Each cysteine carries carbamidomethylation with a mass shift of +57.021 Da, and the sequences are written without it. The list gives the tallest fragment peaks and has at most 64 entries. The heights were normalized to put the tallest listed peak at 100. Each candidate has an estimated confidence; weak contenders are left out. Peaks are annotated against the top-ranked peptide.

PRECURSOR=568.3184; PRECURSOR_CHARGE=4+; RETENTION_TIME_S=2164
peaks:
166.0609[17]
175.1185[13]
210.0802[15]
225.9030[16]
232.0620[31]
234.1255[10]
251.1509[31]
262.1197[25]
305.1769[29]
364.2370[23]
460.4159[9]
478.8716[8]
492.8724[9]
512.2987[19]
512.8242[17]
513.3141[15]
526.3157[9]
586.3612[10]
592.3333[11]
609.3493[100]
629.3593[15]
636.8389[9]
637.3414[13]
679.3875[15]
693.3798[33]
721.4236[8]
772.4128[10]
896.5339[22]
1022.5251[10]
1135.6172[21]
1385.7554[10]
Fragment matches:
175.12 → y1 +R
512.30 → y4 +SIH
609.35 → y5 +P
305.18 → y5^2
772.41 → y6 +Y
251.15 → b2 +IH
364.24 → b3 +L
1385.76 → b14
693.38 → b14^2
Assignment: IHLISALHGTGVGELYPSIHR, 0.90
PTMs: none | Elemental formula: C103H164N30O28 | Matched intensity: 46% | Bonds covered: 7 of 20 | Precursor neutral mass: 2269.244 Da | Order not shown by the fragments: I1-H2, I4-E14, S18-H20

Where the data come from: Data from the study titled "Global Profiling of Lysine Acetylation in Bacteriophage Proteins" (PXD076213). Peptides were produced with trypsin as the protease. The instrument was Q Exactive HF, and the fragmentation method was HCD.